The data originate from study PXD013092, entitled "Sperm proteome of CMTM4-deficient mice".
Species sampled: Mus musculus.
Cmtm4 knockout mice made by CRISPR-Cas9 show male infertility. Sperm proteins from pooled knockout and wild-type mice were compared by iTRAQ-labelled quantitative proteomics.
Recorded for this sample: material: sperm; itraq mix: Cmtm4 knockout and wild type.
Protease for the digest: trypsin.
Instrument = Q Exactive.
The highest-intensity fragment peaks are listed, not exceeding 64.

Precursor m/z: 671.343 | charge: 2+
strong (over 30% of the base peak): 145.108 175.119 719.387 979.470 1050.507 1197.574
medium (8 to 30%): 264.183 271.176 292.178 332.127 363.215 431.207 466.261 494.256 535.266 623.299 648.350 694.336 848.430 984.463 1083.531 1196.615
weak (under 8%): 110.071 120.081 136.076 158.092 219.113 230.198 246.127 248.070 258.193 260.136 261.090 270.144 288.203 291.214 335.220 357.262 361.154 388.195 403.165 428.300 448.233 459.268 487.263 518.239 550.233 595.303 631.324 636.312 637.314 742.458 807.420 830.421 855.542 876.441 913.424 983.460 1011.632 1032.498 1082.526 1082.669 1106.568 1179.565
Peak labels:
175.119	y1 +R
288.203	y2 +I
448.233	y3 +C[Carbamidomethyl]
535.266	y4 +S
648.350	y5 +L
719.387	y6 +A
848.430	y7 +E
979.470	y8 +M
1050.507	y9 +A
292.178	b1 +[iTRAQ4plex]-F
363.215	b2 +A
494.256	b3 +M
623.299	b4 +E
694.336	b5 +A
807.420	b6 +L
158.092	y1-NH3
271.176	y2-NH3
431.207	y3-NH3
518.239	y4-NH3
631.324	y5-NH3
830.421	y7-H2O
1032.498	y9-H2O
876.441	b7-H2O
264.183	a1
335.220	a2
466.261	a3
595.303	a4
248.070	internal SC[Carbamidomethyl]
261.090	internal ME
332.127	internal AME
361.154	internal LSC[Carbamidomethyl]
403.165	internal AMEA
120.081	imm(F)
145.108	tag ion
First choice: [iTRAQ4plex]-FAMEALSC[Carbamidomethyl]IR 0.99
Modified residues: an iTRAQ 4-plex tag on the N-terminus and carbamidomethylation on C8 | Monoisotopic mass: 1340.6703 Da | Matched intensity: 66% | From protein: Dynein axonemal heavy chain 8 (Dnah8, Q91XQ0) | Protein positions: 1362-1371 | Neutral mass: 1340.671 Da | Residues whose order the peaks leave open: none